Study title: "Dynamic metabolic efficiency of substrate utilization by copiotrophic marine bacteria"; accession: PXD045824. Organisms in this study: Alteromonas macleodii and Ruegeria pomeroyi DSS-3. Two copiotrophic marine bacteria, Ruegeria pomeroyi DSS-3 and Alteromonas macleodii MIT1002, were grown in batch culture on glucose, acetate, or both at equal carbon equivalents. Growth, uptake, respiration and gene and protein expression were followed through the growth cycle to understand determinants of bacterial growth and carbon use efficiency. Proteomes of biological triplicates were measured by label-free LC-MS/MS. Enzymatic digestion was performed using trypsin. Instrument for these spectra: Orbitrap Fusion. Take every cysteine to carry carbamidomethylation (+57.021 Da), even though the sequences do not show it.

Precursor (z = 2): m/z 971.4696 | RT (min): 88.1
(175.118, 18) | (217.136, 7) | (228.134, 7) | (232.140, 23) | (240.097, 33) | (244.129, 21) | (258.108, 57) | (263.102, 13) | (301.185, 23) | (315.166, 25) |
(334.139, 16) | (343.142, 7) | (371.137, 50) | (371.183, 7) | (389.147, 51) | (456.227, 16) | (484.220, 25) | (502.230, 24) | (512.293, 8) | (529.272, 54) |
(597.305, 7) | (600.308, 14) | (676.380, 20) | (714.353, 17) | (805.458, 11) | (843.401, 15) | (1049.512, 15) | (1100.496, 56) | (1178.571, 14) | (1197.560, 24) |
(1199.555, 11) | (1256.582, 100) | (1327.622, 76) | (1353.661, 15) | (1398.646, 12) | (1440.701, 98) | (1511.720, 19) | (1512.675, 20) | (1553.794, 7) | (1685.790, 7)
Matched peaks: 175.118: y1; 228.134: int AGV; 232.140: y2; 240.097: b2-H2O; 258.108: b2; 371.137: b3-H2O; 389.147: b3; 484.220: b4-H2O; 502.230: b4; 529.272: y5; 597.305: b5-H2O; 600.308: y6; 714.353: y7; 843.401: y8; 1100.496: y11; 1199.555: y12; 1256.582: y13; 1327.622: y14; 1440.701: y15; 1553.794: y16
Peptide call: EQMILAGVEGAENAPAEGR (confidence 99%)
Modified residues: none
Chemical formula: C80H132N24O30S
Calculated mass: 1940.9262 Da
Precursor mass error: -0.8 ppm
Matched intensity: 71%
Bond coverage: 13 of 18
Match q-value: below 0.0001
Protein: FeS assembly protein SufB (sufB, Q5LRV0)
Residues: 130-148
Neutral mass: 1940.925 Da
Probably co-isolated: SGVAINGYEGGQMPLYQR (2+, m/z 970.47): 244.129: b3; 315.166: b4; 676.380: y5; 1049.512: y9; 1398.646: y12